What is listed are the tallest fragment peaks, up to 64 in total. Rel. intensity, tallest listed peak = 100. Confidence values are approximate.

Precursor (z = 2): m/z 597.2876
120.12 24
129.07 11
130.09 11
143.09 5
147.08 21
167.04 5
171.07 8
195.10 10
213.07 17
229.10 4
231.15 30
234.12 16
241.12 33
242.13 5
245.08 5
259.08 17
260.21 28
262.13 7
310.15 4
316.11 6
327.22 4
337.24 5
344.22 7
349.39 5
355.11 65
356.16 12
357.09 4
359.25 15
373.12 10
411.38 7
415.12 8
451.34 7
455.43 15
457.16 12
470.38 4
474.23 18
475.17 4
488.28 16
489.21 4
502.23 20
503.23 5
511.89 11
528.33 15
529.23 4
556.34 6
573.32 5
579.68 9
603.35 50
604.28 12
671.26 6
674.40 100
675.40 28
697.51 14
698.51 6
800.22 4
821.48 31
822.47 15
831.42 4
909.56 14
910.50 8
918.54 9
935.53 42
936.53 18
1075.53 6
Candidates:
1. EENFADEVLK: confident, 99%
PTMs: none
Theoretical neutral mass: 1192.5612 Da
Mass error: -0.4 ppm
Matched intensity: 67%
Backbone bonds with an ion: 8 of 9
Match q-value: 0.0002
Source protein: Elongation factor Ts (tsf, B8I6D3)
Organism: Ruminiclostridium cellulolyticum
Stretches of unproven order: none
Annotation: imm F = 120.12 | y1-H2O = 129.07 | y1-NH3 = 130.09 | y1 = 147.08 | a2 = 231.15 | b2-H2O = 241.12 | b2 = 259.08 | y2 = 260.21 | b3-H2O = 355.11 | y3 = 359.25 | b3 = 373.12 | y7 2+ = 411.38 | y4-H2O = 470.38 | y4 = 488.28 | y4 M+1 = 489.21 | b4-H2O = 502.23 | b5-H2O = 573.32 | y5 = 603.35 | y5 M+1 = 604.28 | y6 = 674.40 | y6 M+1 = 675.40 | y7 = 821.48 | y7 M+1 = 822.47 | y8-NH3 = 918.54 | y8 = 935.53 | y8 M+1 = 936.53

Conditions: Cell pellets lysed in SDS/DTT buffer at 60 °C, TCA/acetone precipitation, filter-aided sample preparation with Trypsin/LysC digestion; 2D-LC-MS/MS, label-free, on an Orbitrap instrument. Conditions of this sample: organism: Ruminiclostridium cellulolyticum + Desulfovibrio vulgaris + Methanospirillum hungatei + Methanosaeta concilii; strain: H10 + Hildenborough + JF-1 + GP6; material: cells (quad-culture cell pellet); medium: modified VM medium with 10 g/L cellulose. Protease for the digest: trypsin. Tandem mass spectra were obtained on LTQ Orbitrap Elite by means of HCD fragmentation. Expect fragment mass errors of up to 0.5 m/z.